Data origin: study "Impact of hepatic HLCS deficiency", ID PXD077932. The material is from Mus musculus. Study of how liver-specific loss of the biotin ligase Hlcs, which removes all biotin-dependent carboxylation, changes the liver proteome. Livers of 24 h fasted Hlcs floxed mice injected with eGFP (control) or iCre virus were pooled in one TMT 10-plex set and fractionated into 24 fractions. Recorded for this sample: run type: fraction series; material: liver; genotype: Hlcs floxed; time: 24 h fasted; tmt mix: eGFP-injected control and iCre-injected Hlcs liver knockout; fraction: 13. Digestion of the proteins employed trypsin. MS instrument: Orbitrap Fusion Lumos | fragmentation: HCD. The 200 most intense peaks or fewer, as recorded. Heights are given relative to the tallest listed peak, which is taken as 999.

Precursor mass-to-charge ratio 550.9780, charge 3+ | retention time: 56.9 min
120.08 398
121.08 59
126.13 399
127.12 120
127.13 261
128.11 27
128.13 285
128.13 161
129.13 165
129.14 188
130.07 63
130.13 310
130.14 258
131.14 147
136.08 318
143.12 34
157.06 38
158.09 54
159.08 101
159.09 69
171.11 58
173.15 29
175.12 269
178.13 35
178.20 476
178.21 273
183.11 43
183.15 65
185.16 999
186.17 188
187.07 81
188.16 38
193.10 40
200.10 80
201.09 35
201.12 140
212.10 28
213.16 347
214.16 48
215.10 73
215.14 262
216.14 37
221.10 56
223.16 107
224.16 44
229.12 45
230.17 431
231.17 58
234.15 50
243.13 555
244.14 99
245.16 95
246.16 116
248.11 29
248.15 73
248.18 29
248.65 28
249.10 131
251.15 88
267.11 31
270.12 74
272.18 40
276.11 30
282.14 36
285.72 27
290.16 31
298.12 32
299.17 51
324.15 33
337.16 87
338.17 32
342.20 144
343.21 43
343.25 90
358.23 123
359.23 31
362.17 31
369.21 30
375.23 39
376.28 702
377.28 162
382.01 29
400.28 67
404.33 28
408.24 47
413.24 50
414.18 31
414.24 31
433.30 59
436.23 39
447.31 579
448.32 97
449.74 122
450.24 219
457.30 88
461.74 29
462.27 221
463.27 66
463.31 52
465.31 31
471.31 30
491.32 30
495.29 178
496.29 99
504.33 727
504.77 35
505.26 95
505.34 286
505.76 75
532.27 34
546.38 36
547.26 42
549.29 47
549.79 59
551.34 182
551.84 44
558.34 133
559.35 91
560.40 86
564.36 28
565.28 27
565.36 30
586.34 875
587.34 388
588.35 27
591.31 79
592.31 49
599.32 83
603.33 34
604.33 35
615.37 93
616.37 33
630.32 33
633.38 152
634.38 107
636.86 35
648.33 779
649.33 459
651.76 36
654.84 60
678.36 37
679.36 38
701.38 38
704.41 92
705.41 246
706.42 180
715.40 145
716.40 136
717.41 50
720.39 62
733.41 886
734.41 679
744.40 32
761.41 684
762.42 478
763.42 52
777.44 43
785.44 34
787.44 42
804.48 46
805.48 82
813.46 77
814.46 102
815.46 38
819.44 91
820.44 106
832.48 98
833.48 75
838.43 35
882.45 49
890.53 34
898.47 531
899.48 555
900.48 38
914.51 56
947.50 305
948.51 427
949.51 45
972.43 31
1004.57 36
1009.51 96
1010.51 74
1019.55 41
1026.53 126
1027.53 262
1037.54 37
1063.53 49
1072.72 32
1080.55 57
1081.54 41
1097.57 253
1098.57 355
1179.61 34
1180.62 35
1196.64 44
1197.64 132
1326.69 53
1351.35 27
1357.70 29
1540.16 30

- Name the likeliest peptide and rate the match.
  1. [TMT6plex]-IGGEFVDAEGAK[TMT6plex], 90%

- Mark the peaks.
  733.41 b5, 586.34 b4, 504.33 y3, 376.28 y1, 734.41 b5 13C, 447.31 y2, 230.17 cleaved tag, 126.13 tag reporter, 120.08 immonium F, 587.34 b4 13C, 130.13 tag reporter, 947.50 b7, 505.34 y3 13C, 128.13 tag reporter, 127.13 tag reporter, 130.14 tag reporter, 705.41 a5, 129.14 tag reporter, 706.42 a5 13C, 129.13 tag reporter, 377.28 y1 13C, 128.13 tag reporter, 633.38 y4, 131.14 tag reporter, 715.40 b5-H2O, 716.40 b5-H2O 13C, 558.34 a4, 127.12 tag reporter, 634.38 y4 13C, 814.46 b6-H2O, 832.48 b6, 448.32 y2 13C, 615.37 y4-H2O, 704.41 y5, 559.35 a4 13C, 819.44 y6, 343.25 b1, 457.30 b3, 833.48 b6 13C, 400.28 b2, 654.84 y11 2+, 121.08 immonium F 13C, 231.17 cleaved tag 13C, 717.41 b5-H2O 13C2, 804.48 a6, 815.46 b6-H2O 13C, 616.37 y4-H2O 13C, 362.17 internal FVD, 588.35 b4 13C2

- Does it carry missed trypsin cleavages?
  There are none.

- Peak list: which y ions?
  y1, y2, y3, y4, y5, y6 and y11.

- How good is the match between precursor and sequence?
  Since the calculated m/z is 550.9750, the error works out to +5.5 ppm.

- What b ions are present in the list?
  b1, b2, b3, b4, b5, b6 and b7.